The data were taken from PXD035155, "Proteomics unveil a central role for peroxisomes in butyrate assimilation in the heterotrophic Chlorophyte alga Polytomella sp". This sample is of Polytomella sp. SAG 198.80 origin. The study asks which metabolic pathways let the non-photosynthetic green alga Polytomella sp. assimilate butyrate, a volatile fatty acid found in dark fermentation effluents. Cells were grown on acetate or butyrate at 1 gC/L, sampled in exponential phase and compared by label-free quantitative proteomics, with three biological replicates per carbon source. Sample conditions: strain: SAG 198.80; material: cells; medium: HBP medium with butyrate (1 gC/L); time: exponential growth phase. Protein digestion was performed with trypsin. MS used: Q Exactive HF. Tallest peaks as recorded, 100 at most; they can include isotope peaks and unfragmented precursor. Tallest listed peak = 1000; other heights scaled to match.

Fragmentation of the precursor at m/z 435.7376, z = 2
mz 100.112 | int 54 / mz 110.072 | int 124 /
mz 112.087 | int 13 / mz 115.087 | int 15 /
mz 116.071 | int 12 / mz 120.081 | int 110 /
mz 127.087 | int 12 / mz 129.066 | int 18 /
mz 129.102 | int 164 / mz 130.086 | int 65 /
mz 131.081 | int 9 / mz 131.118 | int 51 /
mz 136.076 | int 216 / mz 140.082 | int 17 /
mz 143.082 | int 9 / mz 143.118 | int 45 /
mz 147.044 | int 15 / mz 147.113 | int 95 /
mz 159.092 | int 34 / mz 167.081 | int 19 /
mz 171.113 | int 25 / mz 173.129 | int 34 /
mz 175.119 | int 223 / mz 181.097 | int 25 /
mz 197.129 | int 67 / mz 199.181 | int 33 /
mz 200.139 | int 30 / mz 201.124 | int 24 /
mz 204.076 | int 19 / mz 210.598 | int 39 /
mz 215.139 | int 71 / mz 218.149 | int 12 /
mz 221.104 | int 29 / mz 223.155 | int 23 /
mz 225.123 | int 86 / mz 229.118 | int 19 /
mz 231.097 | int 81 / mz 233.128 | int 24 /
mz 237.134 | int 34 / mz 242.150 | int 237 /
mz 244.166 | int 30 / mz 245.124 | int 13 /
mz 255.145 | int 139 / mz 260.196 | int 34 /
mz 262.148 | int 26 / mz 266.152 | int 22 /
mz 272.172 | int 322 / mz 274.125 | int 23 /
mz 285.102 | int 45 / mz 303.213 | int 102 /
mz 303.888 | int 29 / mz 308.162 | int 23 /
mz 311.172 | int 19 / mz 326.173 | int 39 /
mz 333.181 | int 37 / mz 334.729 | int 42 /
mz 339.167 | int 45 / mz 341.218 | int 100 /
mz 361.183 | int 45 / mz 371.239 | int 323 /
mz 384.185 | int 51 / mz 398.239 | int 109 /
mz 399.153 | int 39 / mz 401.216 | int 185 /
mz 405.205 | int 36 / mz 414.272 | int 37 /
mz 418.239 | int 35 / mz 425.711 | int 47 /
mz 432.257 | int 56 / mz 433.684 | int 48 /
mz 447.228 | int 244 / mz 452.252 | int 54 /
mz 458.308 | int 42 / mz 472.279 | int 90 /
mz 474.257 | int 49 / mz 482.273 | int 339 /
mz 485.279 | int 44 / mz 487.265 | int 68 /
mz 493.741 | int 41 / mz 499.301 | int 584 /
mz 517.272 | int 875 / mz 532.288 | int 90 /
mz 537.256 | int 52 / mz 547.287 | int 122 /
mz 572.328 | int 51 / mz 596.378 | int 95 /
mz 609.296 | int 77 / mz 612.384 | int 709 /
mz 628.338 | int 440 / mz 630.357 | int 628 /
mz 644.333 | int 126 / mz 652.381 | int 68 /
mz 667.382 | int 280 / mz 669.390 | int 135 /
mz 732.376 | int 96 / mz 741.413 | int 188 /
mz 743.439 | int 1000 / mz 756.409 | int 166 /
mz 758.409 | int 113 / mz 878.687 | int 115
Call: EELQVPR, 99%
Chemical formula: C37H63N11O13; Calculated mass: 869.4607 Da; Backbone bonds with an ion: 5 of 6; Observed mass: 869.461 Da
Explained peaks:
ion	m/z
y1	175.12
y2	272.17
y3	371.24
y4	499.30
y5	612.38
y2-NH3	255.15
y4-NH3	482.27
a2	231.10
internal LQV	341.22
immonium R-NH3	112.09